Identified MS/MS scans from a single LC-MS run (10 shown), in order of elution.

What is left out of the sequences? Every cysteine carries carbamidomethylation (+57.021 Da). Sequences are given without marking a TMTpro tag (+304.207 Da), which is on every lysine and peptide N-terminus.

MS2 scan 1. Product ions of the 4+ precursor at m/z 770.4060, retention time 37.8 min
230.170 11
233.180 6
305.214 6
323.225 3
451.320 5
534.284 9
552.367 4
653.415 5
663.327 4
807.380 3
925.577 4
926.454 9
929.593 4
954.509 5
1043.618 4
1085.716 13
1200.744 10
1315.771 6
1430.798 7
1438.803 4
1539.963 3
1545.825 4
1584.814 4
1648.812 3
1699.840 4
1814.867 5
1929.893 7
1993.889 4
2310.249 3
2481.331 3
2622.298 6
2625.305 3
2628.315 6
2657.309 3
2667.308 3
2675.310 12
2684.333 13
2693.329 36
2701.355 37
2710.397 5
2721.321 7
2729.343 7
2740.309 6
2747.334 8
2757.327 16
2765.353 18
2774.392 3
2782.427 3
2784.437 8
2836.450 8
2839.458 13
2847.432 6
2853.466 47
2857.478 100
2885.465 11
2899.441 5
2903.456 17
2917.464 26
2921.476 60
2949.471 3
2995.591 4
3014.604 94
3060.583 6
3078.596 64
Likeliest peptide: NDESGFM(ox)KDDDDKTTK
Est. probability: 90%
Competing matches: none
PTMs: oxidation on M7; Share of listed intensity explained: 21%; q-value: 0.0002; Protein: Pro-MCH (Pmch, P14200)
Peak assignments:
230.170 11 unassigned
233.180 6 unassigned
305.214 6 cleaved tag
323.225 3 unassigned
451.320 5 y1
534.284 9 b2
552.367 4 y2
653.415 5 y3
663.327 4 b3
807.380 3 b5
925.577 4 unassigned
926.454 9 unassigned
929.593 4 unassigned
954.509 5 unassigned
1043.618 4 unassigned
1085.716 13 y4
1200.744 10 y5
1315.771 6 y6
1430.798 7 y7
1438.803 4 unassigned
1539.963 3 unassigned
1545.825 4 y8
1584.814 4 b9-CH4SO
1648.812 3 b9
1699.840 4 b10-CH4SO
1814.867 5 b11-CH4SO
1929.893 7 b12-CH4SO
1993.889 4 b12
2310.249 3 unassigned
2481.331 3 y14-CH4SO
2622.298 6 unassigned
2625.305 3 unassigned
2628.315 6 unassigned
2657.309 3 unassigned
2667.308 3 unassigned
2675.310 12 unassigned
2684.333 13 unassigned
2693.329 36 unassigned
2701.355 37 unassigned
2710.397 5 unassigned
2721.321 7 unassigned
2729.343 7 unassigned
2740.309 6 unassigned
2747.334 8 unassigned
2757.327 16 unassigned
2765.353 18 unassigned
2774.392 3 unassigned
2782.427 3 unassigned
2784.437 8 unassigned
2836.450 8 unassigned
2839.458 13 unassigned
2847.432 6 unassigned
2853.466 47 unassigned
2857.478 100 unassigned
2885.465 11 unassigned
2899.441 5 unassigned
2903.456 17 unassigned
2917.464 26 unassigned
2921.476 60 unassigned
2949.471 3 unassigned
2995.591 4 unassigned
3014.604 94 unassigned
3060.583 6 unassigned
3078.596 64 prec

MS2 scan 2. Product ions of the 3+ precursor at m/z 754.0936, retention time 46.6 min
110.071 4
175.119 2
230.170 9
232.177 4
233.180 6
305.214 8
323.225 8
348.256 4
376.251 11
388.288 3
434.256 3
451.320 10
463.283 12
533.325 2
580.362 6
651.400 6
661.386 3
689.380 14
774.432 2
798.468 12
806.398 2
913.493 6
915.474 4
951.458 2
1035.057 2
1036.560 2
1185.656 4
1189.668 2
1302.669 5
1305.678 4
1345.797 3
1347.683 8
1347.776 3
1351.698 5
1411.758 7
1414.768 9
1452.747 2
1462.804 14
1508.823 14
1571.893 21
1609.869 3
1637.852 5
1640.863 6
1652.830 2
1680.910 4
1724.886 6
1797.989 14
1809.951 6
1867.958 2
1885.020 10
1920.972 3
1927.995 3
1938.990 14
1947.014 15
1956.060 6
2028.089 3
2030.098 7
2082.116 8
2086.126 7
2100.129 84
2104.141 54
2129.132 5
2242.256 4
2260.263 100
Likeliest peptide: ASPEPEKDFAEK
Est. probability: 99%
Competing matches: none
PTMs: only the fixed ones; Share of listed intensity explained: 44%; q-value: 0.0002; Protein: Zinc finger, MYND-type containing 8 (Zmynd8, A0A8I5XZV4)
Peak assignments:
110.071 4 unassigned
175.119 2 unassigned
230.170 9 unassigned
232.177 4 unassigned
233.180 6 unassigned
305.214 8 cleaved tag
323.225 8 unassigned
348.256 4 a1
376.251 11 b1
388.288 3 unassigned
434.256 3 unassigned
451.320 10 y1
463.283 12 b2
533.325 2 unassigned
580.362 6 y2
651.400 6 y3
661.386 3 a4
689.380 14 b4
774.432 2 internal PEKD
798.468 12 y4
806.398 2 unassigned
913.493 6 y5
915.474 4 b6
951.458 2 unassigned
1035.057 2 unassigned
1036.560 2 unassigned
1185.656 4 unassigned
1189.668 2 unassigned
1302.669 5 unassigned
1305.678 4 unassigned
1345.797 3 y6
1347.683 8 unassigned
1347.776 3 b7
1351.698 5 unassigned
1411.758 7 unassigned
1414.768 9 unassigned
1452.747 2 unassigned
1462.804 14 b8
1508.823 14 unassigned
1571.893 21 y8
1609.869 3 b9
1637.852 5 unassigned
1640.863 6 unassigned
1652.830 2 unassigned
1680.910 4 b10
1724.886 6 unassigned
1797.989 14 y10
1809.951 6 b11
1867.958 2 unassigned
1885.020 10 y11
1920.972 3 unassigned
1927.995 3 unassigned
1938.990 14 unassigned
1947.014 15 unassigned
1956.060 6 unassigned
2028.089 3 unassigned
2030.098 7 unassigned
2082.116 8 unassigned
2086.126 7 unassigned
2100.129 84 unassigned
2104.141 54 unassigned
2129.132 5 unassigned
2242.256 4 unassigned
2260.263 100 prec

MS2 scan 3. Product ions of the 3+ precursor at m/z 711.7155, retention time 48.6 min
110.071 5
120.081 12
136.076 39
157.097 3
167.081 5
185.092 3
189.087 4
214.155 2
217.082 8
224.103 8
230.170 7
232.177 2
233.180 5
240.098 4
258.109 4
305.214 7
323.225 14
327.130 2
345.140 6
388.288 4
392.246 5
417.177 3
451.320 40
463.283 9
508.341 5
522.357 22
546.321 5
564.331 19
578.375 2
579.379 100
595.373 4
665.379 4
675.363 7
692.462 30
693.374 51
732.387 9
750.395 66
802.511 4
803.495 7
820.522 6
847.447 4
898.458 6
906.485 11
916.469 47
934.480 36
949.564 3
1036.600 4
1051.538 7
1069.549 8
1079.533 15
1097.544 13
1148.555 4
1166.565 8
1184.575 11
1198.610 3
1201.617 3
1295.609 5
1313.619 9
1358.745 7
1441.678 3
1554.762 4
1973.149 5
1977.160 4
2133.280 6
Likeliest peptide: SATEGPSYSEQLGAK
Est. probability: 99%
Competing matches: none
PTMs: only the fixed ones; Share of listed intensity explained: 84%; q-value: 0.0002; Protein: Cyclin-dependent kinase-like 5 (Cdkl5, A0ABK0LP10)
Peak assignments:
110.071 5 unassigned
120.081 12 unassigned
136.076 39 Y immonium
157.097 3 internal PS-CO
167.081 5 internal PS-H2O
185.092 3 internal PS
189.087 4 internal SE-CO
214.155 2 unassigned
217.082 8 internal SE
224.103 8 unassigned
230.170 7 unassigned
232.177 2 unassigned
233.180 5 unassigned
240.098 4 internal EQ-H2O
258.109 4 internal EQ
305.214 7 cleaved tag
323.225 14 unassigned
327.130 2 internal SEQ-H2O
345.140 6 internal SEQ
388.288 4 unassigned
392.246 5 b1
417.177 3 unassigned
451.320 40 y1
463.283 9 b2
508.341 5 unassigned
522.357 22 y2
546.321 5 b3-H2O
564.331 19 b3
578.375 2 unassigned
579.379 100 y3
595.373 4 unassigned
665.379 4 a4
675.363 7 b4-H2O
692.462 30 y4
693.374 51 b4
732.387 9 b5-H2O
750.395 66 b5
802.511 4 unassigned
803.495 7 y5-NH3
820.522 6 y5
847.447 4 b6
898.458 6 unassigned
906.485 11 a7
916.469 47 b7-H2O
934.480 36 b7
949.564 3 y6
1036.600 4 y7
1051.538 7 unassigned
1069.549 8 a8
1079.533 15 b8-H2O
1097.544 13 b8
1148.555 4 unassigned
1166.565 8 b9-H2O
1184.575 11 b9
1198.610 3 unassigned
1201.617 3 unassigned
1295.609 5 b10-H2O
1313.619 9 b10
1358.745 7 unassigned
1441.678 3 b11
1554.762 4 b12
1973.149 5 unassigned
1977.160 4 unassigned
2133.280 6 unassigned

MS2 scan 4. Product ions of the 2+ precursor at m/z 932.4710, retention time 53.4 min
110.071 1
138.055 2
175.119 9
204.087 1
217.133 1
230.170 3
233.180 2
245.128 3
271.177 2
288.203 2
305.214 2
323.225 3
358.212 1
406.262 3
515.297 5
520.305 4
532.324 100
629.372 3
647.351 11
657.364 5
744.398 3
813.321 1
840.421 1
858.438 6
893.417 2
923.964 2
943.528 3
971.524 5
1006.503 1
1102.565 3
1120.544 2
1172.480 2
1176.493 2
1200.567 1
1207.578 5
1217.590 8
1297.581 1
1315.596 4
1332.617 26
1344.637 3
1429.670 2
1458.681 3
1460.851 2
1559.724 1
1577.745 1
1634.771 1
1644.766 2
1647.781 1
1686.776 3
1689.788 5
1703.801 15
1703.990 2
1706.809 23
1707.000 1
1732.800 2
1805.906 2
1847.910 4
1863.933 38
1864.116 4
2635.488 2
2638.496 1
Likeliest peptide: TNHSNIMDDPFIR
Est. probability: 99%
Competing matches: none
PTMs: only the fixed ones; Share of listed intensity explained: 75%; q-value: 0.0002; Protein: COP9 signalosome complex subunit 2 (Cops2, P61203)
Peak assignments:
110.071 1 H immonium
138.055 2 unassigned
175.119 9 y1
204.087 1 unassigned
217.133 1 internal PF-CO
230.170 3 unassigned
233.180 2 unassigned
245.128 3 internal PF
271.177 2 y2-NH3
288.203 2 y2
305.214 2 cleaved tag
323.225 3 unassigned
358.212 1 internal PFI
406.262 3 b1
515.297 5 y4-NH3
520.305 4 b2
532.324 100 y4
629.372 3 a3
647.351 11 y5
657.364 5 b3
744.398 3 b4
813.321 1 unassigned
840.421 1 b5-H2O
858.438 6 b5
893.417 2 y7
923.964 2 prec-NH3 2+
943.528 3 a6
971.524 5 b6
1006.503 1 y8
1102.565 3 b7
1120.544 2 y9
1172.480 2 unassigned
1176.493 2 unassigned
1200.567 1 b8-NH3
1207.578 5 y10
1217.590 8 b8
1297.581 1 unassigned
1315.596 4 b9-NH3
1332.617 26 b9
1344.637 3 y11
1429.670 2 b10
1458.681 3 y12
1460.851 2 unassigned
1559.724 1 b11-NH3
1577.745 1 unassigned
1634.771 1 unassigned
1644.766 2 unassigned
1647.781 1 unassigned
1686.776 3 unassigned
1689.788 5 unassigned
1703.801 15 unassigned
1703.990 2 unassigned
1706.809 23 unassigned
1707.000 1 unassigned
1732.800 2 unassigned
1805.906 2 unassigned
1847.910 4 unassigned
1863.933 38 prec
1864.116 4 unassigned
2635.488 2 unassigned
2638.496 1 unassigned

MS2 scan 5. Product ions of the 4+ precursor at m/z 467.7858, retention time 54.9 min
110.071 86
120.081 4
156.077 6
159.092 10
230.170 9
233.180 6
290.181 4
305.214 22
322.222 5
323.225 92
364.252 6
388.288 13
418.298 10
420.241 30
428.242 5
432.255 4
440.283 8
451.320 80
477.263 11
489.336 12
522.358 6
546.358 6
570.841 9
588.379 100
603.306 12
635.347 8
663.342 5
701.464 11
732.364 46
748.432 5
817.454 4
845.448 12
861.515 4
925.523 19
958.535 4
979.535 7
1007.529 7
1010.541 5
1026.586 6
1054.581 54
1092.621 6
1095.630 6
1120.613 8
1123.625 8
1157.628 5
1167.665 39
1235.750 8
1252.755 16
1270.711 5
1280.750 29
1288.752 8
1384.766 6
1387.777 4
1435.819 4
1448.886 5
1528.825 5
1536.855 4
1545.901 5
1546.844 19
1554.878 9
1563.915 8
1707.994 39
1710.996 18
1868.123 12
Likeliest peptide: LPPEQGAGLLHK
Est. probability: 90%
Competing matches: none
PTMs: only the fixed ones; Share of listed intensity explained: 45%; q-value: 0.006; Protein: COMM domain containing 8 (Commd8, F7EMP1)
Peak assignments:
110.071 86 H immonium
120.081 4 unassigned
156.077 6 unassigned
159.092 10 unassigned
230.170 9 unassigned
233.180 6 unassigned
290.181 4 unassigned
305.214 22 cleaved tag
322.222 5 unassigned
323.225 92 unassigned
364.252 6 unassigned
388.288 13 unassigned
418.298 10 b1
420.241 30 unassigned
428.242 5 unassigned
432.255 4 unassigned
440.283 8 unassigned
451.320 80 y1
477.263 11 unassigned
489.336 12 unassigned
522.358 6 unassigned
546.358 6 unassigned
570.841 9 unassigned
588.379 100 y2
603.306 12 unassigned
635.347 8 unassigned
663.342 5 unassigned
701.464 11 y3
732.364 46 unassigned
748.432 5 unassigned
817.454 4 unassigned
845.448 12 unassigned
861.515 4 unassigned
925.523 19 unassigned
958.535 4 unassigned
979.535 7 unassigned
1007.529 7 unassigned
1010.541 5 unassigned
1026.586 6 a8
1054.581 54 b8
1092.621 6 unassigned
1095.630 6 unassigned
1120.613 8 unassigned
1123.625 8 unassigned
1157.628 5 unassigned
1167.665 39 b9
1235.750 8 unassigned
1252.755 16 a10
1270.711 5 unassigned
1280.750 29 b10
1288.752 8 unassigned
1384.766 6 unassigned
1387.777 4 unassigned
1435.819 4 unassigned
1448.886 5 unassigned
1528.825 5 unassigned
1536.855 4 unassigned
1545.901 5 unassigned
1546.844 19 unassigned
1554.878 9 unassigned
1563.915 8 unassigned
1707.994 39 unassigned
1710.996 18 unassigned
1868.123 12 prec

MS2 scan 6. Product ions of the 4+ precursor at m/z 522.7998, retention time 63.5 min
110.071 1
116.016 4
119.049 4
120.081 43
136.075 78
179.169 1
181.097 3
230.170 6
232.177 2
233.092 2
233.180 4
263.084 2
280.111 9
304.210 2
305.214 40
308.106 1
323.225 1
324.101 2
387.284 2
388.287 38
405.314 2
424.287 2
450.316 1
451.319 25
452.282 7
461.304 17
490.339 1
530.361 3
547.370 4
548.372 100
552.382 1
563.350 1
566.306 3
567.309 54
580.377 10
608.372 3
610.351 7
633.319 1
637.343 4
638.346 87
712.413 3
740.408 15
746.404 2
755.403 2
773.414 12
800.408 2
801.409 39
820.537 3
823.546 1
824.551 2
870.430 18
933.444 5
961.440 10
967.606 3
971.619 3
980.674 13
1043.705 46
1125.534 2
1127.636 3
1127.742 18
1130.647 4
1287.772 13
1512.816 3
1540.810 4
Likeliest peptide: FDAYCFKPK
Est. probability: 99%
Competing matches: none
PTMs: only the fixed ones; Share of listed intensity explained: 75%; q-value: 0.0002; Protein: Versican core protein (Vcan, D4A8Y6)
Peak assignments:
110.071 1 unassigned
116.016 4 unassigned
119.049 4 unassigned
120.081 43 F immonium
136.075 78 Y immonium
179.169 1 unassigned
181.097 3 unassigned
230.170 6 unassigned
232.177 2 unassigned
233.092 2 unassigned
233.180 4 unassigned
263.084 2 unassigned
280.111 9 internal CF-CO
304.210 2 unassigned
305.214 40 cleaved tag
308.106 1 internal CF
323.225 1 unassigned
324.101 2 internal YC
387.284 2 unassigned
388.287 38 unassigned
405.314 2 unassigned
424.287 2 a1
450.316 1 unassigned
451.319 25 y1
452.282 7 b1
461.304 17 unassigned
490.339 1 unassigned
530.361 3 y2-H2O
547.370 4 unassigned
548.372 100 y2
552.382 1 internal FK-CO
563.350 1 unassigned
566.306 3 unassigned
567.309 54 b2
580.377 10 internal FK
608.372 3 unassigned
610.351 7 a3
633.319 1 unassigned
637.343 4 unassigned
638.346 87 b3
712.413 3 unassigned
740.408 15 internal CFK
746.404 2 unassigned
755.403 2 unassigned
773.414 12 a4
800.408 2 unassigned
801.409 39 b4
820.537 3 unassigned
823.546 1 unassigned
824.551 2 unassigned
870.430 18 unassigned
933.444 5 a5
961.440 10 b5
967.606 3 unassigned
971.619 3 unassigned
980.674 13 y3
1043.705 46 unassigned
1125.534 2 unassigned
1127.636 3 unassigned
1127.742 18 y4
1130.647 4 unassigned
1287.772 13 y5
1512.816 3 a7
1540.810 4 b7

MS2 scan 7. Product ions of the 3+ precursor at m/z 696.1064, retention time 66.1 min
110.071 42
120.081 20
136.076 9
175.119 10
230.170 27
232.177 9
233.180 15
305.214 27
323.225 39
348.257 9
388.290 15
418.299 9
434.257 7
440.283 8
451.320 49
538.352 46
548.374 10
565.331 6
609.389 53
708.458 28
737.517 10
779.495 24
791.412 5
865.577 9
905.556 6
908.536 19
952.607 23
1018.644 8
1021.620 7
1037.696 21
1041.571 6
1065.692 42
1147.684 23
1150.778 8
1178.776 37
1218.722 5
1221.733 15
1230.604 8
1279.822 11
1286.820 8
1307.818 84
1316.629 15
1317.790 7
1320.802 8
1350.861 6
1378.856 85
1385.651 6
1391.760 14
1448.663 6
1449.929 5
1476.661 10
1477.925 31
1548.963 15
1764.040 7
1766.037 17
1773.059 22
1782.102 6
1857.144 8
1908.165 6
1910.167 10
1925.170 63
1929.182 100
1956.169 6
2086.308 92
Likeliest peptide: KQSLLEAVASK
Est. probability: 99%
Competing matches: none
PTMs: only the fixed ones; Share of listed intensity explained: 55%; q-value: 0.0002; Protein: Trafficking protein particle complex subunit 12 (Trappc12, D3ZE49)
Peak assignments:
110.071 42 unassigned
120.081 20 unassigned
136.076 9 unassigned
175.119 10 unassigned
230.170 27 unassigned
232.177 9 unassigned
233.180 15 unassigned
305.214 27 cleaved tag
323.225 39 unassigned
348.257 9 unassigned
388.290 15 unassigned
418.299 9 unassigned
434.257 7 unassigned
440.283 8 unassigned
451.320 49 y1
538.352 46 y2
548.374 10 unassigned
565.331 6 unassigned
609.389 53 y3
708.458 28 y4
737.517 10 b1
779.495 24 y5
791.412 5 unassigned
865.577 9 b2
905.556 6 unassigned
908.536 19 y6
952.607 23 b3
1018.644 8 unassigned
1021.620 7 y7
1037.696 21 a4
1041.571 6 unassigned
1065.692 42 b4
1147.684 23 unassigned
1150.778 8 a5
1178.776 37 b5
1218.722 5 unassigned
1221.733 15 y9
1230.604 8 unassigned
1279.822 11 a6
1286.820 8 unassigned
1307.818 84 b6
1316.629 15 unassigned
1317.790 7 unassigned
1320.802 8 unassigned
1350.861 6 a7
1378.856 85 b7
1385.651 6 unassigned
1391.760 14 unassigned
1448.663 6 unassigned
1449.929 5 a8
1476.661 10 unassigned
1477.925 31 b8
1548.963 15 b9
1764.040 7 unassigned
1766.037 17 unassigned
1773.059 22 unassigned
1782.102 6 unassigned
1857.144 8 unassigned
1908.165 6 unassigned
1910.167 10 unassigned
1925.170 63 unassigned
1929.182 100 unassigned
1956.169 6 unassigned
2086.308 92 prec

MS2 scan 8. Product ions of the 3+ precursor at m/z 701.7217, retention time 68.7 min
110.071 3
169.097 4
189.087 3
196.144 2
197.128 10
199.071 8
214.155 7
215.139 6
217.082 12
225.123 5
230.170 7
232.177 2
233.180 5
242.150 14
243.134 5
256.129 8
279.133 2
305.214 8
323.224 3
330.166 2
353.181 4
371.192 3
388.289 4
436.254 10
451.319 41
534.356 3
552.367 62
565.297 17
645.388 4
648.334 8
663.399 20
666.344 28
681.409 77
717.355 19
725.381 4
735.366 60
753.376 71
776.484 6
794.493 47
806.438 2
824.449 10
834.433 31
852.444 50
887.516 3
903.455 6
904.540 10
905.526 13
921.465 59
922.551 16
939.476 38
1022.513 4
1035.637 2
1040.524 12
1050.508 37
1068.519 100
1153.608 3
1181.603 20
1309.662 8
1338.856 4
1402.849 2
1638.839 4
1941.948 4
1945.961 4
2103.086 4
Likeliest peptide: METSVSEIQIETK
Est. probability: 99%
Competing matches: none
PTMs: only the fixed ones; Share of listed intensity explained: 89%; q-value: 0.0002; Protein: A-kinase anchor protein 5 (Akap5, P24587)
Peak assignments:
110.071 3 unassigned
169.097 4 unassigned
189.087 3 internal TS
196.144 2 unassigned
197.128 10 unassigned
199.071 8 internal SE-H2O
214.155 7 internal IQ-CO
215.139 6 internal EI-CO
217.082 12 internal SE
225.123 5 internal EI-H2O
230.170 7 unassigned
232.177 2 unassigned
233.180 5 unassigned
242.150 14 internal IQ
243.134 5 internal EI
256.129 8 unassigned
279.133 2 unassigned
305.214 8 cleaved tag
323.224 3 unassigned
330.166 2 internal SEI
353.181 4 internal EIQ-H2O
371.192 3 internal EIQ
388.289 4 unassigned
436.254 10 b1
451.319 41 y1
534.356 3 y2-H2O
552.367 62 y2
565.297 17 b2
645.388 4 unassigned
648.334 8 b3-H2O
663.399 20 y3-H2O
666.344 28 b3
681.409 77 y3
717.355 19 unassigned
725.381 4 a4
735.366 60 b4-H2O
753.376 71 b4
776.484 6 y4-H2O
794.493 47 y4
806.438 2 unassigned
824.449 10 a5
834.433 31 b5-H2O
852.444 50 b5
887.516 3 unassigned
903.455 6 unassigned
904.540 10 y5-H2O
905.526 13 y5-NH3
921.465 59 b6-H2O
922.551 16 y5
939.476 38 b6
1022.513 4 unassigned
1035.637 2 y6
1040.524 12 a7
1050.508 37 b7-H2O
1068.519 100 b7
1153.608 3 a8
1181.603 20 b8
1309.662 8 b9
1338.856 4 unassigned
1402.849 2 unassigned
1638.839 4 unassigned
1941.948 4 unassigned
1945.961 4 unassigned
2103.086 4 unassigned

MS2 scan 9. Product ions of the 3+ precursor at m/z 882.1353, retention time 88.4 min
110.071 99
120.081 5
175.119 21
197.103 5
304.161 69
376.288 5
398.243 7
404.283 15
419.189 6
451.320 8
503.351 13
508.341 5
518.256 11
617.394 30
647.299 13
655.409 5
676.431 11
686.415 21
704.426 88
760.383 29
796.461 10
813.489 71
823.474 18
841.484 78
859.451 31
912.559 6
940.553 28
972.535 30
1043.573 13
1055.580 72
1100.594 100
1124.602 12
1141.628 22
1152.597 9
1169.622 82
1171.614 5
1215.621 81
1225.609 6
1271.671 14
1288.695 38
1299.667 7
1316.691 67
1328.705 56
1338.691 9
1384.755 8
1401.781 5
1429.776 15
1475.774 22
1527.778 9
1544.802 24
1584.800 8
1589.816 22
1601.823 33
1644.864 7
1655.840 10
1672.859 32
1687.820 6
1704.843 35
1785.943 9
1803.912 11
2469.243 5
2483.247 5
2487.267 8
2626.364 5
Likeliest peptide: VVNSHVDNFLDGALVLEVDER
Est. probability: 99%
Competing matches: none
PTMs: only the fixed ones; Share of listed intensity explained: 93%; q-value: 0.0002; Protein: Sodium/calcium exchanger 1 (Slc8a1, Q01728)
Peak assignments:
110.071 99 H immonium
120.081 5 F immonium
175.119 21 y1
197.103 5 unassigned
304.161 69 y2
376.288 5 a1
398.243 7 unassigned
404.283 15 b1
419.189 6 y3
451.320 8 unassigned
503.351 13 b2
508.341 5 unassigned
518.256 11 y4
617.394 30 b3
647.299 13 y5
655.409 5 unassigned
676.431 11 a4
686.415 21 b4-H2O
704.426 88 b4
760.383 29 y6
796.461 10 unassigned
813.489 71 a5
823.474 18 b5-H2O
841.484 78 b5
859.451 31 y7
912.559 6 a6
940.553 28 b6
972.535 30 y8
1043.573 13 y9
1055.580 72 b7
1100.594 100 y10
1124.602 12 unassigned
1141.628 22 a8
1152.597 9 b8-NH3
1169.622 82 b8
1171.614 5 unassigned
1215.621 81 y11
1225.609 6 unassigned
1271.671 14 unassigned
1288.695 38 a9
1299.667 7 b9-NH3
1316.691 67 b9
1328.705 56 y12
1338.691 9 unassigned
1384.755 8 unassigned
1401.781 5 a10
1429.776 15 b10
1475.774 22 y13
1527.778 9 b11-NH3
1544.802 24 b11
1584.800 8 b12-NH3
1589.816 22 y14
1601.823 33 b12
1644.864 7 a13
1655.840 10 b13-NH3
1672.859 32 b13
1687.820 6 y15-NH3
1704.843 35 y15
1785.943 9 b14
1803.912 11 y16
2469.243 5 unassigned
2483.247 5 unassigned
2487.267 8 unassigned
2626.364 5 unassigned

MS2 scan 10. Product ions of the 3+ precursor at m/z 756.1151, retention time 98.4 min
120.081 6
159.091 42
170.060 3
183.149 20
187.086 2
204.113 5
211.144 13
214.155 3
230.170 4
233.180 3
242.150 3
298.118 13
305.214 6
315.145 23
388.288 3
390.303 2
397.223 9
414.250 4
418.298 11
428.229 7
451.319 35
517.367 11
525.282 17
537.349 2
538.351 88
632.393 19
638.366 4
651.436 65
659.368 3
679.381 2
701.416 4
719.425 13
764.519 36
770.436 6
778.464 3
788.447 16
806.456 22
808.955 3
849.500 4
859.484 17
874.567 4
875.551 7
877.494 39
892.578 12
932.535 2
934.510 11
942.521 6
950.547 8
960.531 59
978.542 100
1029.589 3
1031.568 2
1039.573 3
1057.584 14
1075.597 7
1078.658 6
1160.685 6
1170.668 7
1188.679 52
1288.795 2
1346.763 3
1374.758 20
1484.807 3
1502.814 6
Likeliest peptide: LVDSSATPIWQLISK
Est. probability: 99%
Competing matches: none
PTMs: only the fixed ones; Share of listed intensity explained: 91%; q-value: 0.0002; Protein: Ubiquitin-like protein 4A (Ubl4a, B2GV38)
Peak assignments:
120.081 6 unassigned
159.091 42 W immonium
170.060 3 unassigned
183.149 20 internal PI-CO
187.086 2 unassigned
204.113 5 unassigned
211.144 13 internal PI
214.155 3 internal QL-CO
230.170 4 unassigned
233.180 3 unassigned
242.150 3 internal QL
298.118 13 unassigned
305.214 6 cleaved tag
315.145 23 internal WQ
388.288 3 unassigned
390.303 2 a1
397.223 9 internal PIW
414.250 4 unassigned
418.298 11 b1
428.229 7 internal IWQ
451.319 35 y1
517.367 11 b2
525.282 17 internal PIWQ
537.349 2 unassigned
538.351 88 y2
632.393 19 b3
638.366 4 internal PIWQL
651.436 65 y3
659.368 3 unassigned
679.381 2 unassigned
701.416 4 b4-H2O
719.425 13 b4
764.519 36 y4
770.436 6 unassigned
778.464 3 a5
788.447 16 b5-H2O
806.456 22 b5
808.955 3 unassigned
849.500 4 a6
859.484 17 b6-H2O
874.567 4 y5-H2O
875.551 7 y5-NH3
877.494 39 b6
892.578 12 y5
932.535 2 unassigned
934.510 11 unassigned
942.521 6 unassigned
950.547 8 a7
960.531 59 b7-H2O
978.542 100 b7
1029.589 3 unassigned
1031.568 2 unassigned
1039.573 3 unassigned
1057.584 14 b8-H2O
1075.597 7 b8
1078.658 6 y6
1160.685 6 a9
1170.668 7 b9-H2O
1188.679 52 b9
1288.795 2 y8
1346.763 3 a10
1374.758 20 b10
1484.807 3 b11-H2O
1502.814 6 b11

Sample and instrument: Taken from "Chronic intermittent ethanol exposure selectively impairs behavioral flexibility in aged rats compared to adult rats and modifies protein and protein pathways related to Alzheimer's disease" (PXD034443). The biological source of the sample is Rattus norvegicus. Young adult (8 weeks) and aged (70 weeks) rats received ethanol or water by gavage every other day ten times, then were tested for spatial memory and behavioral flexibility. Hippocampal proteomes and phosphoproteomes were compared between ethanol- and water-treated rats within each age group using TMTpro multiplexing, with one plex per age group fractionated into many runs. Conditions of this sample: material: hippocampus; time: aged (70 weeks old at start); tmt mix: ethanol gavage and water gavage rats; fraction: 20. Protease for the digest: trypsin. Tandem mass spectra were obtained on Q Exactive HF.